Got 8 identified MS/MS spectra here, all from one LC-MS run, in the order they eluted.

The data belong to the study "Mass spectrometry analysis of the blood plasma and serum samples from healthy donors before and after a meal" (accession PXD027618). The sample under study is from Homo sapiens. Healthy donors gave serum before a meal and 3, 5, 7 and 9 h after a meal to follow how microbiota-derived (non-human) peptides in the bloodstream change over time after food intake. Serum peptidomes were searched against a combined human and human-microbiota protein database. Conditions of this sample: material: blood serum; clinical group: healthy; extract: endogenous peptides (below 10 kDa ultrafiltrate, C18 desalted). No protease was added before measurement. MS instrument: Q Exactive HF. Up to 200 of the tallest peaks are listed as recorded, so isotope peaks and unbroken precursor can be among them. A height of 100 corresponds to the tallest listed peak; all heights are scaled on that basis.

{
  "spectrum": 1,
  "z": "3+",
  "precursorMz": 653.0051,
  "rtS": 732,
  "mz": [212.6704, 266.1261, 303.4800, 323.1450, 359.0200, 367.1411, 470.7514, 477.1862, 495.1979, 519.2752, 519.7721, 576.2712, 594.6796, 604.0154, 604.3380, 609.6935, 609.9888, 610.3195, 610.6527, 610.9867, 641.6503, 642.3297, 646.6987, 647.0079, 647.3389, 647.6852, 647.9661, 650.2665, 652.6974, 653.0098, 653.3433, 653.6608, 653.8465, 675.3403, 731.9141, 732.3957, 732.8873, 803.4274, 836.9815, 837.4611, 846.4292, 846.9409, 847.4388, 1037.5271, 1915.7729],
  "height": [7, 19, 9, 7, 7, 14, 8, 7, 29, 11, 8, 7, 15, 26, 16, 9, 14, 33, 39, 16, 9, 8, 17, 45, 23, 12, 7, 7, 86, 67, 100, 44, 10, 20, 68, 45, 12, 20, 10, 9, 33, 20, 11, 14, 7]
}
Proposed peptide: AGHGGDPKLSPHKVQGRSE
How sure: fairly high
Calculated monoisotopic mass: 1955.9926 Da; Error: +0.5 ppm; Explained intensity: 35%; Bonds covered: 8 of 18; Protein: Immortalization up-regulated protein (IMUP, Q9GZP8); Taxon: Homo sapiens
Peak identities: 266.1261 (b3), 323.1450 (b4), 470.7514 (y8^2), 477.1862 (b6-18), 495.1979 (b6), 519.2752 (y9^2), 519.7721 (y9^2 13C), 576.2712 (y5), 610.3195 (y11-18^2), 647.0079 (precursor-18^3), 647.3389 (precursor-18^3 13C), 675.3403 (y6), 731.9141 (y13^2), 803.4274 (y7), 846.4292 (y16^2), 1037.5271 (y9)

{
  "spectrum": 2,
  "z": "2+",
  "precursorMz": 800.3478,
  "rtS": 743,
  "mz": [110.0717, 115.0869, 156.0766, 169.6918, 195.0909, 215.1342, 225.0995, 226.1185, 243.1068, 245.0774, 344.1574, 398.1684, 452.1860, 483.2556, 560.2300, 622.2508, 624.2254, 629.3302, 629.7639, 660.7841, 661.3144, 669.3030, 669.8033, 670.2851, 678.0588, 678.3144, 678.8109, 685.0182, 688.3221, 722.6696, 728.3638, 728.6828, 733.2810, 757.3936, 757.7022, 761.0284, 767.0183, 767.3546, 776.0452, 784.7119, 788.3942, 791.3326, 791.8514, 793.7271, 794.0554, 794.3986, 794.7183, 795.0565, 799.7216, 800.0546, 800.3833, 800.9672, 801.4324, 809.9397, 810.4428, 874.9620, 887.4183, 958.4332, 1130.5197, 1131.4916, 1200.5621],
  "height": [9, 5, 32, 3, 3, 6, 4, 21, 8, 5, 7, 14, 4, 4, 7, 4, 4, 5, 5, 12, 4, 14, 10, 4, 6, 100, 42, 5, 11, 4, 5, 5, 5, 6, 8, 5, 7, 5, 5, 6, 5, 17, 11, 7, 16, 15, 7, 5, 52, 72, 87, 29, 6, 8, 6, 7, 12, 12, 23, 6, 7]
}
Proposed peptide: EDPQGDAAQKTDTSH
How sure: high
Calculated monoisotopic mass: 1598.6809 Da; Error: +0.1 ppm; Explained intensity: 42%; Bonds covered: 8 of 14; Protein: Alpha-1-antitrypsin (SERPINA1, P01009); Taxon: Homo sapiens
Peak identities: 110.0717 (immonium H), 156.0766 (y1), 225.0995 (y2-18), 226.1185 (internal PQ), 243.1068 (y2), 245.0774 (b2), 344.1574 (y3), 398.1684 (internal DPQG), 452.1860 (b4-18), 560.2300 (y5), 624.2254 (b6-18), 669.3030 (y13-18^2), 669.8033 (y13-18^2 13C), 670.2851 (b13-18^2), 678.3144 (y13^2), 678.8109 (y13^2 13C), 688.3221 (y6), 791.3326 (precursor-18^2), 887.4183 (y8), 1130.5197 (y11)

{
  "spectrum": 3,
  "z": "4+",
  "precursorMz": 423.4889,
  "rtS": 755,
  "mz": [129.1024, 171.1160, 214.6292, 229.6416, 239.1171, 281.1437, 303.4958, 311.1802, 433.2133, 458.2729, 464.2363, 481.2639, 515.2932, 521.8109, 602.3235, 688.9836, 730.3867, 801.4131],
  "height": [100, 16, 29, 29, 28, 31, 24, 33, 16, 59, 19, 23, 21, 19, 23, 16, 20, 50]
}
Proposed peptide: THKNPALKAQSGPVRS
How sure: fairly high
Calculated monoisotopic mass: 1689.9275 Da; Error: -0.6 ppm; Explained intensity: 50%; Bonds covered: 7 of 15; Protein: Adenylyl cyclase-associated protein 1 (CAP1, Q01518); Taxon: Homo sapiens
Peak identities: 229.6416 (y4^2), 239.1171 (b2), 281.1437 (b5-17^2), 458.2729 (y4), 515.2932 (y5), 521.8109 (y10^2), 602.3235 (y6), 730.3867 (y7), 801.4131 (y8)

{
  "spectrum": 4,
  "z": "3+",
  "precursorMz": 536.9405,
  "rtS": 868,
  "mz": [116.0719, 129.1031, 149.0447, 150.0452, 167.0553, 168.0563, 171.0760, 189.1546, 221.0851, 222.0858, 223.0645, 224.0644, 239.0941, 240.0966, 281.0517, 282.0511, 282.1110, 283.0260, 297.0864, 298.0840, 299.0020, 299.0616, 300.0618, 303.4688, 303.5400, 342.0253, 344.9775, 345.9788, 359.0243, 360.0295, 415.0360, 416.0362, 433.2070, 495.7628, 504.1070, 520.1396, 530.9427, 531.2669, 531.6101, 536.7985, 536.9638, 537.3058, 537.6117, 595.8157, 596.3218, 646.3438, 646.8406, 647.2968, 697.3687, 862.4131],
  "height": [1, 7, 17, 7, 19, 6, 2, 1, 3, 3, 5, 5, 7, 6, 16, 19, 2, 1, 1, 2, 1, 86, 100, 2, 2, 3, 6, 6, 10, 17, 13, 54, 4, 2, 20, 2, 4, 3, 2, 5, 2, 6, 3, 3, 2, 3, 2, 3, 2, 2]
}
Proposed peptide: ESTTTVKSKVDERE
How sure: fairly high
Calculated monoisotopic mass: 1607.8002 Da; Error: -0.4 ppm; Explained intensity: 6%; Bonds covered: 6 of 13; Protein: Erbin (ERBIN, Q96RT1); Taxon: Homo sapiens
Peak identities: 433.2070 (y3), 495.7628 (y8^2), 530.9427 (precursor-18^3), 531.2669 (precursor-17^3), 595.8157 (y10^2), 596.3218 (y10^2 13C), 646.3438 (y11^2), 646.8406 (y11^2 13C), 647.2968 (y5), 862.4131 (y7)

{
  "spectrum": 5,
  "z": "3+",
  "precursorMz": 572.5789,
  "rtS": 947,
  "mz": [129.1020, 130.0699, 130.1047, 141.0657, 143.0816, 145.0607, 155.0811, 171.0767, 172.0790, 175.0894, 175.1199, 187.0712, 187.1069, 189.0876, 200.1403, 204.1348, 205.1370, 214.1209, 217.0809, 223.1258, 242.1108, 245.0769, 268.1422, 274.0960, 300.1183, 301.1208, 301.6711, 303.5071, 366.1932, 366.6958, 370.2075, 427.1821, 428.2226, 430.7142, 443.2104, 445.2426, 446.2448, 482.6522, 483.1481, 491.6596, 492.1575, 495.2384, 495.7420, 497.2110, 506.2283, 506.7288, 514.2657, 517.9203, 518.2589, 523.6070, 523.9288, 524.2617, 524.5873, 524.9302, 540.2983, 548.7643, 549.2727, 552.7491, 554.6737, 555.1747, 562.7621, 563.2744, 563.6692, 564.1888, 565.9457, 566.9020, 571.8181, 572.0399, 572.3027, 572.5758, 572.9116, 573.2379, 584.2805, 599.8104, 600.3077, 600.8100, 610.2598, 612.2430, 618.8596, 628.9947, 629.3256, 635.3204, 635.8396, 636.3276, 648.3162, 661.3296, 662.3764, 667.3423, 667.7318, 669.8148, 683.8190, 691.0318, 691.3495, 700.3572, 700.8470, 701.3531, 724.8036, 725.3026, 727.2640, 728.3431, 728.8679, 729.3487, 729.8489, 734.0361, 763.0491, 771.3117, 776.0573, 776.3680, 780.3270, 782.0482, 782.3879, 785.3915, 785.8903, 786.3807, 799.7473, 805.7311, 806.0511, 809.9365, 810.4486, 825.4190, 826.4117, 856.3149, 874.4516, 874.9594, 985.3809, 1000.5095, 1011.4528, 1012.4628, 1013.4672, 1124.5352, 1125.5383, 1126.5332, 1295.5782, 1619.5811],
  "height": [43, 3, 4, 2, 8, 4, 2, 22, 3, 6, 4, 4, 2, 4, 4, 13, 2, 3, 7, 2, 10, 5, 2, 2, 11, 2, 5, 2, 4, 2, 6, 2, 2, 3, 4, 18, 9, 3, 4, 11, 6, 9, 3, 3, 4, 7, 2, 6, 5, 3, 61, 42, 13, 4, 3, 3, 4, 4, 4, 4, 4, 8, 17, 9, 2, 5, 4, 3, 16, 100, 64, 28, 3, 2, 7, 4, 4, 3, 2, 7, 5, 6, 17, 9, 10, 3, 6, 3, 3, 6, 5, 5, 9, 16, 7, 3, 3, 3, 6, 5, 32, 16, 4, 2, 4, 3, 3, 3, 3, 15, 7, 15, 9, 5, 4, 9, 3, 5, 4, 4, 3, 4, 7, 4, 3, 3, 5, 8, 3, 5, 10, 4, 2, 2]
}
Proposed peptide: [Gln->pyro-Glu]-QRNDDDEEEAARER
How sure: fairly high
Calculated monoisotopic mass: 1714.7143 Da; Error: +0.3 ppm; Explained intensity: 7%; Bonds covered: 8 of 13; Protein: Caldesmon (CALD1, Q05682); Taxon: Homo sapiens
Peak identities: 175.1199 (y1), 268.1422 (b2), 301.6711 (y5^2), 366.1932 (y6^2), 366.6958 (y6^2 13C), 430.7142 (y7^2), 495.2384 (y8^2), 495.7420 (y8^2 13C), 497.2110 (b4), 514.2657 (y4-17), 552.7491 (y9^2), 566.9020 (precursor-17^3), 610.2598 (y10^2), 612.2430 (b5), 724.8036 (y12^2), 725.3026 (y12^2 13C), 727.2640 (b6), 771.3117 (b13^2), 856.3149 (b7)

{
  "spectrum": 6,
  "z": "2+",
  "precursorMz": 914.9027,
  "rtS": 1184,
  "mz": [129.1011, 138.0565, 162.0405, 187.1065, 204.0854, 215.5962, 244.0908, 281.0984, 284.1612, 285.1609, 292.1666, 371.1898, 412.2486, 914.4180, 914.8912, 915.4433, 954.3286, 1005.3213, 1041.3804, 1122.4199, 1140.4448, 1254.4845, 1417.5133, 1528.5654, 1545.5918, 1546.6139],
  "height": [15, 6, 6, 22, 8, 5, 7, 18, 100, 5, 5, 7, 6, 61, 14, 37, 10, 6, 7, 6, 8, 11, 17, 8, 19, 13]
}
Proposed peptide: AENEEDEHSVNYKPPA
How sure: fairly high
Calculated monoisotopic mass: 1827.7911 Da; Error: -0.2 ppm; Explained intensity: 43%; Bonds covered: 7 of 15; Protein: Rho GDP-dissociation inhibitor 1 (ARHGDIA, P52565); Taxon: Homo sapiens
Peak identities: 187.1065 (y2), 244.0908 (internal EN), 284.1612 (y3), 292.1666 (internal YK), 412.2486 (y4), 954.3286 (b8), 1041.3804 (b9), 1122.4199 (b10-18), 1140.4448 (b10), 1254.4845 (b11)

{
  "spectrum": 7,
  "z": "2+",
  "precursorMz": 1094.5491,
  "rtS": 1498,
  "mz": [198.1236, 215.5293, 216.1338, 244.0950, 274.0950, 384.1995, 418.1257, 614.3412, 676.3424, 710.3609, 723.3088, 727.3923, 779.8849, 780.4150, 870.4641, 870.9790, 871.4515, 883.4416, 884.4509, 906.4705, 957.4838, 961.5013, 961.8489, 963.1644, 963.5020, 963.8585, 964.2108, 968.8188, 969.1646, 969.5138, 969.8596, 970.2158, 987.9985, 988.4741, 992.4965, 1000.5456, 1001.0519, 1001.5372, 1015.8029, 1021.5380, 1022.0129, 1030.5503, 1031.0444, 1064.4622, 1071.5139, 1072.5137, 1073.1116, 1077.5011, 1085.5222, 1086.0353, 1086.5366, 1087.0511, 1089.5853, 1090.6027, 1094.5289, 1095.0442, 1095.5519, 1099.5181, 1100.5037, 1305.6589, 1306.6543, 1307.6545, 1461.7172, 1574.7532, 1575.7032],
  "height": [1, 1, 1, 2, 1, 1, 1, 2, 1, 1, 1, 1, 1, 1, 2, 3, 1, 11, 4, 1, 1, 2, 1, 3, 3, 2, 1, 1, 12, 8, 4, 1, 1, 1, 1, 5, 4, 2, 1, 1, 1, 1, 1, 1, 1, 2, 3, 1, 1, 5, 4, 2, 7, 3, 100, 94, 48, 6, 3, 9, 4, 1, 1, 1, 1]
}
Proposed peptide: VNPFRPGDSEPPPAPGAQRAQ
How sure: fairly high
Calculated monoisotopic mass: 2187.0821 Da; Error: +0.7 ppm; Explained intensity: 15%; Bonds covered: 6 of 20; Protein: Zyxin (ZYX, Q15942); Taxon: Homo sapiens
Peak identities: 614.3412 (b5), 710.3609 (y7-17), 727.3923 (y7), 779.8849 (b15^2), 883.4416 (b8), 884.4509 (b8 13C), 987.9985 (y19^2), 1086.0353 (precursor-17^2), 1086.5366 (precursor-17^2 13C), 1089.5853 (y11), 1099.5181 (b10), 1305.6589 (y13), 1306.6543 (y13 13C), 1307.6545 (y13 13C2), 1461.7172 (b14), 1574.7532 (y16)

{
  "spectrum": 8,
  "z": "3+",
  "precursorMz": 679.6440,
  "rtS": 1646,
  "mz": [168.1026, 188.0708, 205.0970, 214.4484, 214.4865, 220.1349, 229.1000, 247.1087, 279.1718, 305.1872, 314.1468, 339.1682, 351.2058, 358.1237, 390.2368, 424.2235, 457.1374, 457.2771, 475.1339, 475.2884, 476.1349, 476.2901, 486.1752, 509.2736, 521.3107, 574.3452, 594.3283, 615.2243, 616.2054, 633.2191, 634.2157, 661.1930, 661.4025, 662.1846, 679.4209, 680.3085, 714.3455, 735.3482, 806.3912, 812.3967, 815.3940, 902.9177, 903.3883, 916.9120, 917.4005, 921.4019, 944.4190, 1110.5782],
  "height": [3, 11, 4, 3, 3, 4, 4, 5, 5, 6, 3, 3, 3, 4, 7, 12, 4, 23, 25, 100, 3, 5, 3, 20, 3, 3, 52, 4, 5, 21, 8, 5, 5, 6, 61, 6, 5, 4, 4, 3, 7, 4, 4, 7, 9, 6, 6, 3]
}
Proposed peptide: RELEDATETADAMNREVS
How sure: fairly high
Calculated monoisotopic mass: 2035.9117 Da; Error: -0.7 ppm; Explained intensity: 5%; Bonds covered: 5 of 17; Protein: Myosin-9 (MYH9, P35579); Taxon: Homo sapiens
Peak identities: 714.3455 (b6), 735.3482 (y6), 806.3912 (y7), 815.3940 (b7), 916.9120 (b16^2)